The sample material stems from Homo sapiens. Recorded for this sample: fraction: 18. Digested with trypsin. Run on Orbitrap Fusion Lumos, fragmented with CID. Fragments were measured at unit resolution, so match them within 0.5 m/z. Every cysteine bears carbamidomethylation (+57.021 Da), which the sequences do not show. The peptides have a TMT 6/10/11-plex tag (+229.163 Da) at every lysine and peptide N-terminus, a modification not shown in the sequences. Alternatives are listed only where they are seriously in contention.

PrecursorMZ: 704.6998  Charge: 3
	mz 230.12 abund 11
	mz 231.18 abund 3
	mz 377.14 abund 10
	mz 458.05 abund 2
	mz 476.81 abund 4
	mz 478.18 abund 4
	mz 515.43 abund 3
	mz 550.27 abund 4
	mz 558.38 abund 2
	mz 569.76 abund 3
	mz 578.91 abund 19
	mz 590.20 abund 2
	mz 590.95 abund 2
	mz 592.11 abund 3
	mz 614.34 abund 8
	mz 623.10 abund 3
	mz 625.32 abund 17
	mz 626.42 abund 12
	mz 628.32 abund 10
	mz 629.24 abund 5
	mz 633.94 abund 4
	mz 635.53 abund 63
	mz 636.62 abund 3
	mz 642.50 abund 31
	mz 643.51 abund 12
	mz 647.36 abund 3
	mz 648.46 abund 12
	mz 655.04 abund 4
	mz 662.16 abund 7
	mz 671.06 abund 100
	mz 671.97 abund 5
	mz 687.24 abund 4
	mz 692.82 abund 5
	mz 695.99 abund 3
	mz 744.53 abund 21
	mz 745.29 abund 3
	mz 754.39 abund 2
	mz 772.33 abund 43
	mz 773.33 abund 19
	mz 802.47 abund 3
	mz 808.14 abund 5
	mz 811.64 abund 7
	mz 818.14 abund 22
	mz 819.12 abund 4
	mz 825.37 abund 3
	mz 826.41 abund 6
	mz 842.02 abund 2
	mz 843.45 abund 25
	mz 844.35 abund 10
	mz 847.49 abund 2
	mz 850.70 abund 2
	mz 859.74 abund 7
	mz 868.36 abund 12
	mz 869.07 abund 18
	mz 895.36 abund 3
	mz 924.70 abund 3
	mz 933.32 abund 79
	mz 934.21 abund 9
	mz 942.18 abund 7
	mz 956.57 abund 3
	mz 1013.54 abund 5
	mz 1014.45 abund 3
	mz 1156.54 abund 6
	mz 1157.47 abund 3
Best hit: ALDLPSSGEGLAFFTFPN
Certainty: 99%
Chemical formula: C96[13C]4H147N20[15N]O29
Theoretical neutral mass: 2111.0778 Da
Mass error: -0.1 ppm
Share of listed intensity explained: 74%
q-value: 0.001
Marked peaks: 230.12 y2, 377.14 y3, 478.18 y4, 550.27 b9^2, 578.91 b10^2, 625.32 y5, 635.53 b11^2, 642.50 b4, 643.51 b4 iso1, 671.06 b12^2, 744.53 b13^2, 754.39 y6-H2O, 772.33 y6, 773.33 y6 iso1, 818.14 b14^2, 825.37 y7-H2O, 843.45 y7, 844.35 y7 iso1, 868.36 b15^2, 933.32 b16-H2O^2, 942.18 b16^2, 956.57 y8, 1013.54 y9, 1014.45 y9 iso1, 1156.54 b10, 1157.47 b10 iso1